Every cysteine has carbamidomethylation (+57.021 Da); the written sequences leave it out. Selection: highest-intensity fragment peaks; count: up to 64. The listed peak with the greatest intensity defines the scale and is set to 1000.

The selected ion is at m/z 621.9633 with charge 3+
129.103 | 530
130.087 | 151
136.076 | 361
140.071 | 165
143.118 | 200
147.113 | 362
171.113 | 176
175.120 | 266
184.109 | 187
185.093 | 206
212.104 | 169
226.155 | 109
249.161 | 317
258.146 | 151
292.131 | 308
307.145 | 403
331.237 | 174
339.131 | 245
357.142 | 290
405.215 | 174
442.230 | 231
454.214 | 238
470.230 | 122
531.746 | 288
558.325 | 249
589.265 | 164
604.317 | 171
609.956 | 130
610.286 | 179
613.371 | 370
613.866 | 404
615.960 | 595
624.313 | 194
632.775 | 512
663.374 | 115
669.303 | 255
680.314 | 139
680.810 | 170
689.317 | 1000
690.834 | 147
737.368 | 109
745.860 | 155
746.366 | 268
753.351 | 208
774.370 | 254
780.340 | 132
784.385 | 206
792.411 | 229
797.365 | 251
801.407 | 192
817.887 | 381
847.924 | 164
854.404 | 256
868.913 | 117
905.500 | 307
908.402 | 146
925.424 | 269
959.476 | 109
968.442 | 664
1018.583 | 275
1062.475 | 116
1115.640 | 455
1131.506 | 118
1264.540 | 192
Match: QTSGILSDHQQSQFCK 0.99
Modifications: only the fixed ones
Molecular formula: C77H122N24O28S
Calculated monoisotopic mass: 1862.8581 Da
Error: +5.3 ppm
Matched intensity: 51%
Interpreted peaks:
y1 147.113
y2 307.145
y3 454.214
y5 669.303
y6 797.365
y7 925.424
y8 1062.475
y8^2 531.746
y9^2 589.265
y10 1264.540
y10^2 632.775
y11^2 689.317
y12^2 745.860
y13^2 774.370
y14^2 817.887
b9^2 470.230
y1-H2O 129.103
y1-NH3 130.087
y6-NH3 780.340
y7-NH3 908.402
y11-H2O^2 680.314
y11-NH3^2 680.810
b2-H2O 212.104
b4-NH3 357.142
b8-H2O 784.385
p-H2O^3 615.960
int. GI-CO 143.118
int. GI 171.113
int. SGI 258.146
y12^2 iso1 746.366
Looks chimeric with: LYNTESQSFR (2+), giving y1 175.120, y5 624.313, y6 753.351, y7 854.404, y8 968.442, y9 1131.506

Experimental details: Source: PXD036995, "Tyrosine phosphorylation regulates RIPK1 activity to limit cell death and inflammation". The sample was sourced from Homo sapiens. Conditions of this sample: strain: HEK293T; material: cells; genotype: overexpression of Flag-tagged human RIPK1; treatment: anti-Flag pull-down of Flag-RIPK1; extract: anti-Flag immunoprecipitate, in-gel tryptic digest. Protease used: trypsin. Instrument used: Orbitrap Fusion. Fragmentation used: HCD.